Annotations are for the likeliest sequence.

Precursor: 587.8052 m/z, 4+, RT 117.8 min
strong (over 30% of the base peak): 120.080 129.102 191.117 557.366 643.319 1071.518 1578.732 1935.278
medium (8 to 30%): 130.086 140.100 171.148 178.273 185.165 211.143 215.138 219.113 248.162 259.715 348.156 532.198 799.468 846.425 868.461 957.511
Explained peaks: 643.319 y5, 1071.518 y9, 219.113 b2, 348.156 b3, 799.468 b7, 129.102 y1-H2O, 130.086 y1-NH3, 191.117 a2, 211.143 int(LP), 120.080 F immonium
Peptide candidates: {"AFELPKLPYAFDALEPHFDK": "90%"}
Calculated mass: 2347.1889 Da
Precursor mass error: +1.2 ppm
Residues whose order the peaks leave open: A1-F2, L4-L7, P8-F11, D12-E15, P16-K20

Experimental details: The analysed material came from Staphylococcus aureus. The peptides come from proteins digested with trypsin. Instrument: Orbitrap Fusion Lumos.